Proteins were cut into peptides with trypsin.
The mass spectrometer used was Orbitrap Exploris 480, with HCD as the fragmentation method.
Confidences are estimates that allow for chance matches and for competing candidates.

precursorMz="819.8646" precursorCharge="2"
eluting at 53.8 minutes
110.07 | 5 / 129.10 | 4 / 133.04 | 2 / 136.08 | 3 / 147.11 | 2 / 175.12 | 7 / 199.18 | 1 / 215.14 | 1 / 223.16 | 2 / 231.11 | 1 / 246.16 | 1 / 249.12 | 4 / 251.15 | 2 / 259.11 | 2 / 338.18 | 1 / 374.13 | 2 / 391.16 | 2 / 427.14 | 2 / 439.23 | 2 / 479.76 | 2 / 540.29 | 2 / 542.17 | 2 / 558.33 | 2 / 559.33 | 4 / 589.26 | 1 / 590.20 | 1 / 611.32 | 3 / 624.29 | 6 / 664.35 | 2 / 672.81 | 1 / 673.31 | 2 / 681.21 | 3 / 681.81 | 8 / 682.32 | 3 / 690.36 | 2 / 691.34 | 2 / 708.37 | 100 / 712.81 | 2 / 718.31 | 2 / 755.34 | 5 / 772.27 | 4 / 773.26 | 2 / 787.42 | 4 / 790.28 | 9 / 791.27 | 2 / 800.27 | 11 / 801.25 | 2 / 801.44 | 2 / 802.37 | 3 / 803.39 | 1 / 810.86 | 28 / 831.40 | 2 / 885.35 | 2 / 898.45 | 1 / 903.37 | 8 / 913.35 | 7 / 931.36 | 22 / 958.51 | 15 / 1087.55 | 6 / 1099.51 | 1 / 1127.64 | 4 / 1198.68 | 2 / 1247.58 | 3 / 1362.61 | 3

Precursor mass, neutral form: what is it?
First m/z − 1.00728, then × 2: 1637.715 Da.

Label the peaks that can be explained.
175.12 y1
338.18 y2
439.23 y3
611.32 y5
708.37 y6
958.51 y8
479.76 y8++
1087.55 y9
1247.58 y10
624.29 y10++
1362.61 y11
681.81 y11++
755.34 y12++
681.21 b5
931.36 b7
690.36 y6-H2O
691.34 y6-NH3
672.81 y11-H2O++
259.11 b2-H2O
374.13 b3-H2O
800.27 b6-H2O
913.35 b7-H2O
249.12 a2
903.37 a7
810.86 precursor-H2O++
223.16 int. HI-CO
251.15 int. HI
427.14 int. C[Carbamidomethyl]EH
542.17 int. DC[Carbamidomethyl]EH
110.07 immonium H
133.04 immonium C(cam)
136.08 immonium Y
673.31 y11-H2O++ isotope

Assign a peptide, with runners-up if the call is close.
  EFDC[Carbamidomethyl]EHIPATTYR: 99%

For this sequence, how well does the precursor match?
Theory gives m/z 819.8645; the error is then +0.1 ppm.

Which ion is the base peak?
Peak at m/z 708.37, assigned y6: the last 6 residues (PATTYR), charge 1+.

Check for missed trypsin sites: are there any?
It has none.

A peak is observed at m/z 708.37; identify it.
Ion y6 is the peak at m/z 708.37: the last 6 residues (PATTYR), charge 1+.